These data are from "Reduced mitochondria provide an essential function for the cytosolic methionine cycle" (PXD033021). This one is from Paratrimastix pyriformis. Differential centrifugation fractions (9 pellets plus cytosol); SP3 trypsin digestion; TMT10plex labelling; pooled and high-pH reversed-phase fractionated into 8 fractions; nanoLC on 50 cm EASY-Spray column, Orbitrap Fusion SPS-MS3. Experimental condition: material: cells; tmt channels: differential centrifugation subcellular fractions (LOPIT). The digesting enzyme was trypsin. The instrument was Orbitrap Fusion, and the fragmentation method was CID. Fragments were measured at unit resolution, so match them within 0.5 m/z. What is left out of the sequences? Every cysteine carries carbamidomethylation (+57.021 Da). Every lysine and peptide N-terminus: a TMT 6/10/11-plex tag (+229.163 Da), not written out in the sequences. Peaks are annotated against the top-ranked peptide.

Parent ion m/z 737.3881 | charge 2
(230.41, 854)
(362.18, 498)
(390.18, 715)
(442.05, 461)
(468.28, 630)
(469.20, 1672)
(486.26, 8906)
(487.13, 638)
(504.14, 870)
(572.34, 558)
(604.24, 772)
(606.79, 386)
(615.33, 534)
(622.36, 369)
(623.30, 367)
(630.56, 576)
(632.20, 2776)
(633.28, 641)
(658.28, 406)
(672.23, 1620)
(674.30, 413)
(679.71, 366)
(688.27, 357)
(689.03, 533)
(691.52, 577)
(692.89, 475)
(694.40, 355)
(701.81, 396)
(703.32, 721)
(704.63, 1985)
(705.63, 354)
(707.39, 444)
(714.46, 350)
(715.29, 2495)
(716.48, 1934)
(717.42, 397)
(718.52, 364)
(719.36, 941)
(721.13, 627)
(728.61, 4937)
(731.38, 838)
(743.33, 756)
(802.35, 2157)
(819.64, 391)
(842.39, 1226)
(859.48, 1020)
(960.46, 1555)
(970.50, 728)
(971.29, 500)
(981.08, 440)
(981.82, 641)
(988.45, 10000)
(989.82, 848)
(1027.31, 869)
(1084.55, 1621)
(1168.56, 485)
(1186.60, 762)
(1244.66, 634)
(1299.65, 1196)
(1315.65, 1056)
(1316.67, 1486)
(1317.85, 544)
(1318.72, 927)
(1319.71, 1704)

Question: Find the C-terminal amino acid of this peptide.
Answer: Arginine, i.e. R.

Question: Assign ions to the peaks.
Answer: 486.26 = y4, 672.23 = y6, 743.33 = y7, 842.39 = y8, 1084.55 = y10, 390.18 = b1, 504.14 = b2, 632.20 = b3, 731.38 = b4, 802.35 = b5, 859.48 = b6, 988.45 = b7, 1186.60 = b9, 1299.65 = b10, 468.28 = y4-H2O, 469.20 = y4-NH3, 1168.56 = b9-H2O, 362.18 = a1, 604.24 = a3, 703.32 = a4, 960.46 = a7, 728.61 = prec-H2O^2, 633.28 = b3 M+1

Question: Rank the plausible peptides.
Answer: CNQVAGEPTIR (confidence 99%)

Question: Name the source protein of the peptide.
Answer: Autophagy-related protein 27 (PAPYR_4120, A0ABQ8UKJ7), residues 140 to 150.

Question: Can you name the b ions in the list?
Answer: b1, b2, b3, b4, b5, b6, b7, b9 and b10.

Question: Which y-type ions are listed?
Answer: y4, y6, y7, y8 and y10.

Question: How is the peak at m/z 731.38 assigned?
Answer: The ion b4 accounts for m/z 731.38: the first 4 residues (CNQV), charge 1+.